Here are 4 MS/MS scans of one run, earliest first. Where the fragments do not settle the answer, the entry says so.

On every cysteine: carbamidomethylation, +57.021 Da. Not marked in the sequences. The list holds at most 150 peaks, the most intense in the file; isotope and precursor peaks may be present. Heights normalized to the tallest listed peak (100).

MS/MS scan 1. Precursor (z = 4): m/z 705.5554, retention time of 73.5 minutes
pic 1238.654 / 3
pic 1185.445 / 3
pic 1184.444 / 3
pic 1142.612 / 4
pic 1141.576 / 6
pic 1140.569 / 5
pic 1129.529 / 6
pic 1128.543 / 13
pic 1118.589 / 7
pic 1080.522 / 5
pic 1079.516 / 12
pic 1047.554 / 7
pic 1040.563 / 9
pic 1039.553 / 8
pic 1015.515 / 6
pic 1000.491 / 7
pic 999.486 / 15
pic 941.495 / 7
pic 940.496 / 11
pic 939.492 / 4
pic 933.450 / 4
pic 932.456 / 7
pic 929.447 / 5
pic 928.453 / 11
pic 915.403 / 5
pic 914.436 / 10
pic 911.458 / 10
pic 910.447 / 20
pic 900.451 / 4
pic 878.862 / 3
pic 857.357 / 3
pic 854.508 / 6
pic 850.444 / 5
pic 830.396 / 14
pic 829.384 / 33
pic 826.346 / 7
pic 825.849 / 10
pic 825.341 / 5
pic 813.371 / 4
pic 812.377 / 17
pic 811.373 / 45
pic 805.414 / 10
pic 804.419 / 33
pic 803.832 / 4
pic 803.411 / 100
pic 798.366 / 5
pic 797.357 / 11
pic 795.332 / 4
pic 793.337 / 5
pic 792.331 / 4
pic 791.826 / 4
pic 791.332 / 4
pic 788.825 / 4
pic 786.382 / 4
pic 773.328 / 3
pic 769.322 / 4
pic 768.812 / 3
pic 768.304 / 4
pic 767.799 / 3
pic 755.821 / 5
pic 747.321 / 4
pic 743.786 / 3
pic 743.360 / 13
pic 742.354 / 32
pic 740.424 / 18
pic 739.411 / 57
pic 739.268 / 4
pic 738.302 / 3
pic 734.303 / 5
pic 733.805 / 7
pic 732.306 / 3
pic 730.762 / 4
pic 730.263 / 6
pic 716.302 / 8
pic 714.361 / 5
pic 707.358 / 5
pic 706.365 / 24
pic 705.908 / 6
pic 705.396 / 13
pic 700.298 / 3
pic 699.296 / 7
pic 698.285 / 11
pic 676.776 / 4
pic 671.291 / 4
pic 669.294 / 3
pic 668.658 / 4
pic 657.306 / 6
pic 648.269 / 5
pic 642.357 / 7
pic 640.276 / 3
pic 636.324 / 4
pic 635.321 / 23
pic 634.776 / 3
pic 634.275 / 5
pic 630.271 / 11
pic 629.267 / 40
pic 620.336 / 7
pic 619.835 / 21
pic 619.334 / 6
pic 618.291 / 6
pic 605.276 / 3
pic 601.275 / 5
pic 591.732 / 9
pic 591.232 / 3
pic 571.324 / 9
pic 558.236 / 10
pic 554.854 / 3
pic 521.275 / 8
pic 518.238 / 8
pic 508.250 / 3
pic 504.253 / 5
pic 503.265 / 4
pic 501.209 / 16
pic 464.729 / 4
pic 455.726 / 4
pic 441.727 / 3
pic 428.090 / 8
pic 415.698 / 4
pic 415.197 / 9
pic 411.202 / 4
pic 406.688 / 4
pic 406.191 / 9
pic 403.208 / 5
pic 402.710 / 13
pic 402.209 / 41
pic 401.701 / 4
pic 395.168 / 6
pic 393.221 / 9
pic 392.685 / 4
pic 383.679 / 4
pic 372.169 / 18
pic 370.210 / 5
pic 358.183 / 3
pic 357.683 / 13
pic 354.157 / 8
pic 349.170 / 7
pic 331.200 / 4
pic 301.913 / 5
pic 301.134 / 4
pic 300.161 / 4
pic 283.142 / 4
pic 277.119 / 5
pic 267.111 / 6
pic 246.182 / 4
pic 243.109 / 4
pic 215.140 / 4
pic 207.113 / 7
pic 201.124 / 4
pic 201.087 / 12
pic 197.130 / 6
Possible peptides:
1. AYHEQLSVAEITNACFEPANQM[Oxidation]VK plus an iron(III) ion in place of three protons (+52.911 Da), site not determined, 90%
Observed mass: 2818.192 Da
Fragment matches: y2 (246.18), y3 (393.22), y4 (521.28), y5 (635.32), y7 (803.41), y7^2+ (402.21), y8 (932.46), y9 (1079.52), b3 (372.17), b4 (501.21), b5 (629.27), b6 (742.35), b7 (829.38), b7^2+ (415.20), b8 (928.45), b8^2+ (464.73), b9 (999.49), b10^2+ (591.23), b12^2+ (698.29), y4-18 (503.27), y4-17 (504.25), y5-64 (571.32), y5-17 (618.29), y6-64 (642.36), y7-64 (739.41), y7-17 (786.38), y7-64^2+ (370.21), y8-18 (914.44), b3-18 (354.16), b7-18 (811.37), b7-18^2+ (406.19), b8-18 (910.45), b8-18^2+ (455.73), a2 (207.11), a5 (601.28), a6 (714.36), internal IT-18 (197.13), internal LS (201.12), internal IT (215.14), internal NQ (243.11), internal HE (267.11), internal FE (277.12), internal PAN (283.14), internal HEQ (395.17), internal PANQ (411.20), internal HEQL (508.25), internal YHEQ (558.24), internal PANQM[Oxidation]V (657.31), y7^2+ isotope (402.71), b7^2+ isotope (415.70), b5 isotope (630.27), y5 isotope (636.32), b6 isotope (743.36), y7 isotope (804.42), b7-18 isotope (812.38), b8-18 isotope (911.46), b9 isotope (1000.49), y9 isotope (1080.52)

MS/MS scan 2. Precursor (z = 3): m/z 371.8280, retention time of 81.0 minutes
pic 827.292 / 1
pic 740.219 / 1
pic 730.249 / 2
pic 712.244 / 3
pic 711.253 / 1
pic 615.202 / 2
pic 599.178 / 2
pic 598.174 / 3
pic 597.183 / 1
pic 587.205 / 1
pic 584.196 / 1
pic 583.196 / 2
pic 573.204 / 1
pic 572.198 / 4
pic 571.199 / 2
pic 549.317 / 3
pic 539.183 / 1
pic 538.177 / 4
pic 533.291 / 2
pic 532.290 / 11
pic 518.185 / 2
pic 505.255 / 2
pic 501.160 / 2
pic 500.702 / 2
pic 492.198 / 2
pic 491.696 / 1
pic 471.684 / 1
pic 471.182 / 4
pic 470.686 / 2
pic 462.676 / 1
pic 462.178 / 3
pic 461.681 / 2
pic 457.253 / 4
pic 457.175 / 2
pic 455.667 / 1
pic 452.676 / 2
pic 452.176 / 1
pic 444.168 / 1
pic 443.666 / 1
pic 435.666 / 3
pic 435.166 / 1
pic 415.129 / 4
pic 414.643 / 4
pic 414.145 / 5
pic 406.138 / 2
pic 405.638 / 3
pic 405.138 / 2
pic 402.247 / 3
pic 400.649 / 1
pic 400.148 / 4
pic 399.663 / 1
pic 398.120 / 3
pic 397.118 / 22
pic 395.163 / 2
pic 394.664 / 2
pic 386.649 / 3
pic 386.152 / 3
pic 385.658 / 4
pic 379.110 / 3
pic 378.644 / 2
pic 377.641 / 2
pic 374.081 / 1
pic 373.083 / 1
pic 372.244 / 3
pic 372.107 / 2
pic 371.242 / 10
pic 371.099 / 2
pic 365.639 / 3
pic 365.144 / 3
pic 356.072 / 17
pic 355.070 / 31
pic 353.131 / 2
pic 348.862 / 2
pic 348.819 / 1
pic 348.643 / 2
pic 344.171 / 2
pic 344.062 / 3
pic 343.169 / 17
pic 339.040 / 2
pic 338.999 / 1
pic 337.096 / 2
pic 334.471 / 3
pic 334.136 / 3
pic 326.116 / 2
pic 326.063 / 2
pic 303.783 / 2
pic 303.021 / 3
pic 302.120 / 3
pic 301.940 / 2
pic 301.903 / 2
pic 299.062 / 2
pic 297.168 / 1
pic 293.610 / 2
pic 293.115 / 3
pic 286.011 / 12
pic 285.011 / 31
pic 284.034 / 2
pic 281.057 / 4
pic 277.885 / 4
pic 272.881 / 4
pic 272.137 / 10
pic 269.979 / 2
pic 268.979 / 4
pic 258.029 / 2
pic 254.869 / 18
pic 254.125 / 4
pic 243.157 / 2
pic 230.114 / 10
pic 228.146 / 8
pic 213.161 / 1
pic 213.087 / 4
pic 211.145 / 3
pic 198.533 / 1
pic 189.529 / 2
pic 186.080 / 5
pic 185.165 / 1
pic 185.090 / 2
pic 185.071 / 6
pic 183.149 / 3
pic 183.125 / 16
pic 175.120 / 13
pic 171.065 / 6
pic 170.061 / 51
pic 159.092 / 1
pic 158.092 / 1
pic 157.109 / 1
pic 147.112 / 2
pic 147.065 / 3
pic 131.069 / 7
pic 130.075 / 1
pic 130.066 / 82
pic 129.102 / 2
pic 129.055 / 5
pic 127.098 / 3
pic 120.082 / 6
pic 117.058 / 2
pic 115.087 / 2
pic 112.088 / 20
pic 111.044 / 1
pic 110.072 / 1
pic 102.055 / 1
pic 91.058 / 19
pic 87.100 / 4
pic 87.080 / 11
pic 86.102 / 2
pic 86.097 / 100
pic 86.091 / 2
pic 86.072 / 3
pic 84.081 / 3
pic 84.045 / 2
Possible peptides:
1. IPDWFLNR plus an iron(III) ion in place of three protons (+52.911 Da), site not determined, 50%
Observed mass: 1112.462 Da
Fragment matches: y1 (175.12), y3 (402.25), y4 (549.32), y6^2+ (452.18), y7^2+ (500.70), y7^3+ (334.14), b2 (211.15), y1-18 (157.11), y1-17 (158.09), y2-17 (272.14), y4-17 (532.29), y7-18^2+ (491.70), a2 (183.15), immonium L/I (86.10), immonium R-17 (112.09), immonium F (120.08), immonium W (159.09), immonium L/I isotope (87.10), y7^3+ isotope (334.47), y4-17 isotope (533.29)

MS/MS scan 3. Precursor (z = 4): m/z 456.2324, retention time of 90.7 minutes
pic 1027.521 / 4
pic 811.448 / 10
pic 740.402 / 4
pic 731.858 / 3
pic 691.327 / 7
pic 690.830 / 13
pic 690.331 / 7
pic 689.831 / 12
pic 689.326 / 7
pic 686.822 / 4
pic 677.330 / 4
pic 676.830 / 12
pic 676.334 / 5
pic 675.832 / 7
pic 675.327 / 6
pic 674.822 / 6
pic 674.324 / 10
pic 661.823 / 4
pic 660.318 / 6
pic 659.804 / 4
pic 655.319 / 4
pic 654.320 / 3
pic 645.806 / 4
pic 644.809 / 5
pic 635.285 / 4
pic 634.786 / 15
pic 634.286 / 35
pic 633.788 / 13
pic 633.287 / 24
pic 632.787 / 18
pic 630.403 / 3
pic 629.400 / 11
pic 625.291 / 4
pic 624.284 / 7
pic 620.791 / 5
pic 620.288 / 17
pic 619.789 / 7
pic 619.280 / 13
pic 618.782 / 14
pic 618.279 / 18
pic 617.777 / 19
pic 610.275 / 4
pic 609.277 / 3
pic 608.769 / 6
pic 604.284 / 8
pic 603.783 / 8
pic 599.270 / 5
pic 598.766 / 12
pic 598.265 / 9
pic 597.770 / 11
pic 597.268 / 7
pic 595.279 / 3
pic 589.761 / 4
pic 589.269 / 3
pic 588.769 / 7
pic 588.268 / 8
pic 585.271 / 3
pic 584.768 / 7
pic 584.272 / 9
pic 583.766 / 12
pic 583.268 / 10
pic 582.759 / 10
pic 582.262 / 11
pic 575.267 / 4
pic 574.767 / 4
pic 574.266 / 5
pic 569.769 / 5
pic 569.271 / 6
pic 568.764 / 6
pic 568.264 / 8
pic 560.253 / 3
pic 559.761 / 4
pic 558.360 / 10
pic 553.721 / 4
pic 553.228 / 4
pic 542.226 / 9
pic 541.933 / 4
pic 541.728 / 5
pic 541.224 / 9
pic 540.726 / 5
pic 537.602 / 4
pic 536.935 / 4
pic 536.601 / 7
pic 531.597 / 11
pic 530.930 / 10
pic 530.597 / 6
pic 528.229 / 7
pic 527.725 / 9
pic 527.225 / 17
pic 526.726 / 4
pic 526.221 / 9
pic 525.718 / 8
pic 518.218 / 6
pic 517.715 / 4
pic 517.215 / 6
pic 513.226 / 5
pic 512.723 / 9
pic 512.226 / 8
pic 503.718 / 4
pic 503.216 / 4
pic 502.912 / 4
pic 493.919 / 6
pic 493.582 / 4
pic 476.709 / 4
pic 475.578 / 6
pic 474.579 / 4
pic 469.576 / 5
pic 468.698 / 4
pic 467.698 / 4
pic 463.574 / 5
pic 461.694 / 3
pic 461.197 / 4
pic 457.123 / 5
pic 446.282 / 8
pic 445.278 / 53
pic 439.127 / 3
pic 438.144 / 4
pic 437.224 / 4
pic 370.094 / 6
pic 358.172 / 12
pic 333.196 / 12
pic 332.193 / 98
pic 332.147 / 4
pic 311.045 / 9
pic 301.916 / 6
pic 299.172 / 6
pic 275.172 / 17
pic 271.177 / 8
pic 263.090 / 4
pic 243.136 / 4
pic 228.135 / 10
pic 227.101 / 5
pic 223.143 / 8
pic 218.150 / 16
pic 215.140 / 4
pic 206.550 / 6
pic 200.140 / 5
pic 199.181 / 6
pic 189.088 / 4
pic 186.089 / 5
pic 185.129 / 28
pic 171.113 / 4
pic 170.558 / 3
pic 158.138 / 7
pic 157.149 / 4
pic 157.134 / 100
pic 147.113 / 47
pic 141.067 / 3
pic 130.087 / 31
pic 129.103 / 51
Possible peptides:
1. ALESPERPFLAILGGAK with an iron(III) ion in place of three protons (+52.911 Da); the site is not settled, 90%
Observed mass: 1820.900 Da
Fragment matches: y1 (147.11), y2 (218.15), y3 (275.17), y4 (332.19), y5 (445.28), y5^2+ (223.14), y6 (558.36), y7 (629.40), b2 (185.13), b9^2+ (540.73), b10^2+ (597.27), b11^2+ (632.79), b12^2+ (689.33), y1-18 (129.10), y1-17 (130.09), y2-18 (200.14), a2 (157.13), internal LG (171.11), internal GGA (186.09), internal PE (227.10), internal LGG (228.14), internal LGGA (299.17), a2 isotope (158.14), y4 isotope (333.20), y5 isotope (446.28), y7 isotope (630.40), b11^2+ isotope (633.29), b11^2+ 2nd isotope (633.79)

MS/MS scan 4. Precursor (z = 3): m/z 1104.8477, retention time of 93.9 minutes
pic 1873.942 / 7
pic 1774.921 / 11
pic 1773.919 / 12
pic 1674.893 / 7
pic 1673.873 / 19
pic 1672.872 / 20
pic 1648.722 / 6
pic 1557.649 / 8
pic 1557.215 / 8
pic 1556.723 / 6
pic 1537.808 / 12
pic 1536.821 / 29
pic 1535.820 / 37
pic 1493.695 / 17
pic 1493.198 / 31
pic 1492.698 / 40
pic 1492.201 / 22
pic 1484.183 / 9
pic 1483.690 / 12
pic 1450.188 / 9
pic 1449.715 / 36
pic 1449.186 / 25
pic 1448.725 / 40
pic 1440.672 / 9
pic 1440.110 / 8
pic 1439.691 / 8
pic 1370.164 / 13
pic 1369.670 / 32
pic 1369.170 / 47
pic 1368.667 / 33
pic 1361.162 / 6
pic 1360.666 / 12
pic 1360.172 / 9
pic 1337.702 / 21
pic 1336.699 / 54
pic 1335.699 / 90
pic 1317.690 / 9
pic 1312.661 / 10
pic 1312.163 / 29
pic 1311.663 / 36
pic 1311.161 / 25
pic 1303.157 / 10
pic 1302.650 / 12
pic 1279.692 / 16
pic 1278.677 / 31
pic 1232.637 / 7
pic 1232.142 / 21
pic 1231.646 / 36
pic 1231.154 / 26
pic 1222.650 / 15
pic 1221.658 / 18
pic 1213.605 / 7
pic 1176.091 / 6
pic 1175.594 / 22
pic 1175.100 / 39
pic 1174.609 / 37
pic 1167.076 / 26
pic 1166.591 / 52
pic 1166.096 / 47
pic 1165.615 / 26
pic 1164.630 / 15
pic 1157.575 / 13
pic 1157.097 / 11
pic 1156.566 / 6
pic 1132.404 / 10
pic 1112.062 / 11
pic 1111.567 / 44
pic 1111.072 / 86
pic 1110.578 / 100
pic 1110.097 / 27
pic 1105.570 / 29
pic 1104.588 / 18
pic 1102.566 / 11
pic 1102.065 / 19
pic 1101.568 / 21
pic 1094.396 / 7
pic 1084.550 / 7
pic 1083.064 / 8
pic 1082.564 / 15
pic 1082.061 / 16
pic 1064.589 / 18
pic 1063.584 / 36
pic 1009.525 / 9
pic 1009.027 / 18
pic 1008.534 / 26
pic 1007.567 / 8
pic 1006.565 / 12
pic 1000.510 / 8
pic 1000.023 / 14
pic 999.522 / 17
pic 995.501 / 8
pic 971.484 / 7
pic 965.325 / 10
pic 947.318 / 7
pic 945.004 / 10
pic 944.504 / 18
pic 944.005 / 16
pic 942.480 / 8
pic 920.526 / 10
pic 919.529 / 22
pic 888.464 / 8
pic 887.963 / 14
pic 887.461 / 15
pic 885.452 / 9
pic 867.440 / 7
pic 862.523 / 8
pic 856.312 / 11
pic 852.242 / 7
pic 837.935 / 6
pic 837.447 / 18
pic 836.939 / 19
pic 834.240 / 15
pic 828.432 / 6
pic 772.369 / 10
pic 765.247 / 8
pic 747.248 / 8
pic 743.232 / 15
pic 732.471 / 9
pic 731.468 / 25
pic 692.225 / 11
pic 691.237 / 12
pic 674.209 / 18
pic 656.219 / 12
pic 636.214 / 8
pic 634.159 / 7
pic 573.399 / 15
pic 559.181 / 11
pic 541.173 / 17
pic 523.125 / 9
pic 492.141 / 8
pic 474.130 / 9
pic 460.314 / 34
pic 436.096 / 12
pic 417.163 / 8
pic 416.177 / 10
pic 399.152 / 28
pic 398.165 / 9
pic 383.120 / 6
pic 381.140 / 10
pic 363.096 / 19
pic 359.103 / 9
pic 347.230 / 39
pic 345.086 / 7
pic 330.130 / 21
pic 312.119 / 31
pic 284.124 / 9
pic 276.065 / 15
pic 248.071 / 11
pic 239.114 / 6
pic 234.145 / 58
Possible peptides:
1. EAESCDCLQGFQ[Deamidated]LTHSLGGGTGSGMGTLLISK, 98%
Molecular formula: C137H222N38O51S3
Backbone bonds with an ion: 26 of 31
Observed mass: 3311.521 Da
Order taken from the database: E1-A2, S16-L17, G24-M25, G26-T27, S31-K32
Fragment matches: y2 (234.15), y3 (347.23), y4 (460.31), y5 (573.40), y7 (731.47), y9 (919.53), y10 (1006.57), y11 (1063.58), y12 (1164.63), y13 (1221.66), y14 (1278.68), y15 (1335.70), y17 (1535.82), y18 (1672.87), y18^2+ (836.94), y19 (1773.92), y19^2+ (887.46), y20^2+ (944.01), y21^2+ (1008.53), y22^2+ (1082.06), y23^2+ (1110.58), y24^2+ (1174.61), y25^2+ (1231.15), y26^2+ (1311.16), y27^2+ (1368.67), y29^2+ (1492.20), y30^2+ (1556.72), b3 (330.13), b4 (417.16), b6 (692.23), b7 (852.24), b8 (965.33), y15-18 (1317.69), y18-17^2+ (828.43), y21-18^2+ (999.52), y23-18^2+ (1101.57), y24-17^2+ (1166.10), y26-17^2+ (1302.65), y28-18^2+ (1439.69), y29-17^2+ (1483.69), b3-18 (312.12), b4-18 (399.15), b5-18 (559.18), b6-18 (674.21), b7-18 (834.24), b8-18 (947.32), b10-18 (1132.40), internal TH (239.11), internal SC (248.07), internal CD (276.07), internal SCD-18 (345.09), internal SCD (363.10), internal CDC (436.10), internal ESCD (492.14), internal SCDC (523.13), y7 isotope (732.47), y18^2+ isotope (837.45), y19^2+ isotope (887.96), y19^2+ 2nd isotope (888.46), y9 isotope (920.53), y20^2+ isotope (944.50), y20^2+ 2nd isotope (945.00), y21-18^2+ isotope (1000.02), y10 isotope (1007.57), y21^2+ isotope (1009.03), y21^2+ 2nd isotope (1009.53), y11 isotope (1064.59), y22^2+ isotope (1082.56), y22^2+ 2nd isotope (1083.06), y23-18^2+ isotope (1102.07), y23-18^2+ 2nd isotope (1102.57), y23^2+ isotope (1111.07), y23^2+ 2nd isotope (1111.57), y23^2+ 3rd isotope (1112.06), y24-17^2+ isotope (1166.59), y24^2+ isotope (1175.10), y24^2+ 2nd isotope (1175.59), y24^2+ 3rd isotope (1176.09), y25^2+ isotope (1231.65), y25^2+ 2nd isotope (1232.14), y25^2+ 3rd isotope (1232.64), y26-17^2+ isotope (1303.16), y26^2+ isotope (1311.66), y26^2+ 2nd isotope (1312.16), y26^2+ 3rd isotope (1312.66), y15 isotope (1336.70), y15 2nd isotope (1337.70), y27^2+ isotope (1369.17), y27^2+ 2nd isotope (1369.67), y27^2+ 3rd isotope (1370.16), y29-17^2+ isotope (1484.18), y29^2+ isotope (1492.70), y29^2+ 2nd isotope (1493.20), y29^2+ 3rd isotope (1493.70), y17 isotope (1536.82), y30^2+ isotope (1557.22), y18 isotope (1673.87), y19 isotope (1774.92)

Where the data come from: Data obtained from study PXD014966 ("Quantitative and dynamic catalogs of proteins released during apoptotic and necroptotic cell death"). Species of origin: Homo sapiens. Sample details: time: 7 h; method: label-free. enzyme=trypsin. Fragmentation = HCD.